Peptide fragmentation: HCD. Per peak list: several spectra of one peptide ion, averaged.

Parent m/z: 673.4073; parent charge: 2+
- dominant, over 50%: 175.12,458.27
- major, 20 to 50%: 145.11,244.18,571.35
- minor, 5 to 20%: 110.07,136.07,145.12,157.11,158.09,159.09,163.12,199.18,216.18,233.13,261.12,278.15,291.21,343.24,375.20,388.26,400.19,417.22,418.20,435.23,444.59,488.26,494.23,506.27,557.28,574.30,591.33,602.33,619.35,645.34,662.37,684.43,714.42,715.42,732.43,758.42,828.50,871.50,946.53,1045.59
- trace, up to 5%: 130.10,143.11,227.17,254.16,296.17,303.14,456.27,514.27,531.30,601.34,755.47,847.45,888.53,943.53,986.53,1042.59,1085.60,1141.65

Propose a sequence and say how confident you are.
[iTRAQ4plex]-VVDLLAPYRR (prob. 99%)

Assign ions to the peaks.
136.07 Imm-Y, 145.11 intact tag, 157.11 y1-H2O+, 158.09 y1-NH3+, 175.12 y1+, 199.18 internal LL-CO, 216.18 a1+, 227.17 internal LL, 233.13 internal PY-CO, 244.18 b1+, 261.12 internal PY, 343.24 b2+, 417.22 internal PYR, 458.27 b3+, 488.26 internal APYR, 571.35 b4+, 574.30 y4-NH3+, 591.33 y4+, 645.34 y5-NH3+, 662.37 y5+, 684.43 b5+, 755.47 b6+, 758.42 y6-NH3+, 871.50 y7-NH3+, 888.53 y7+, 986.53 y8-NH3+, 1085.60 y9-NH3+

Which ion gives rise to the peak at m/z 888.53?
m/z 888.53 corresponds to y7+, i.e. the last 7 residues (LLAPYRR), charge 1+.